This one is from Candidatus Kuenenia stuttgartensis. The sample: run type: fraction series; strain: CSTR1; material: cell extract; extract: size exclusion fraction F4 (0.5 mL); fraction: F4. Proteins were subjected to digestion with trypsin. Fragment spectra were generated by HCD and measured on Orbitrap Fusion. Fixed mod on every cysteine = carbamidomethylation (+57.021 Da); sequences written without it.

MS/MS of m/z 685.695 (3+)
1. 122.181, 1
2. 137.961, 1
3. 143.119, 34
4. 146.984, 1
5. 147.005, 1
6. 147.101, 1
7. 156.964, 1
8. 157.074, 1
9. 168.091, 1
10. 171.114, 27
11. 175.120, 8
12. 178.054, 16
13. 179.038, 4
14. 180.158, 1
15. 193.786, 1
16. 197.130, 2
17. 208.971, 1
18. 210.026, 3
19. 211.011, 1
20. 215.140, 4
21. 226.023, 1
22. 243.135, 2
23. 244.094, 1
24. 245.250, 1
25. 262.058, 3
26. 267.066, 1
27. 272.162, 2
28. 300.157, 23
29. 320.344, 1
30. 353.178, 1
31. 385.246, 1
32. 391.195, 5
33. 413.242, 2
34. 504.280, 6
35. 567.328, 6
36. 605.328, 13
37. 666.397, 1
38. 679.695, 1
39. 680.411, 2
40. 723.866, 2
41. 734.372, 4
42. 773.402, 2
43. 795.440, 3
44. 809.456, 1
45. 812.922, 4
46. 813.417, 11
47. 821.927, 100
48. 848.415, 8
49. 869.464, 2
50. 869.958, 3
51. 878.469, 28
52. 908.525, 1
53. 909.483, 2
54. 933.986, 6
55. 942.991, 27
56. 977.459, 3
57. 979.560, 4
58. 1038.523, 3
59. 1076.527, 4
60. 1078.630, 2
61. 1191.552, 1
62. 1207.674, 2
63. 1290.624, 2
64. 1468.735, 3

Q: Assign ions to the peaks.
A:
* 175.120 = y1
* 391.195 = y3
* 504.280 = y4
* 605.328 = y5
* 734.372 = y6
* 848.415 = y7
* 977.459 = y8
* 1076.527 = y9
* 1191.552 = y10
* 1290.624 = y11
* 723.866 = y12 2+
* 773.402 = y13 2+
* 821.927 = y14 2+
* 878.469 = y15 2+
* 942.991 = y16 2+
* 171.114 = b2
* 300.157 = b3
* 413.242 = b4
* 979.560 = b9
* 1078.630 = b10
* 1207.674 = b11
* 812.922 = y14-H2O 2+
* 813.417 = y14-NH3 2+
* 869.464 = y15-H2O 2+
* 869.958 = y15-NH3 2+
* 933.986 = y16-H2O 2+
* 143.119 = a2
* 272.162 = a3
* 385.246 = a4
* 679.695 = p-H2O 3+
* 197.130 = internal PV
* 215.140 = internal TL
* 243.135 = internal LE
* 244.094 = internal EN
* 567.328 = internal PVRVD
* 666.397 = internal PVRVDV

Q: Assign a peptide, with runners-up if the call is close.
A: GLELPVRVDVENETLTDR (99%)

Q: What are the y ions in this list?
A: y1, y3, y4, y5, y6, y7, y8, y9, y10, y11, y12, y13, y14, y15 and y16.

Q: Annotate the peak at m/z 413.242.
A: Identity of m/z 413.242: b4 - the first 4 residues (GLEL), charge 1+.

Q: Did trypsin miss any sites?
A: 1 skipped, after R7.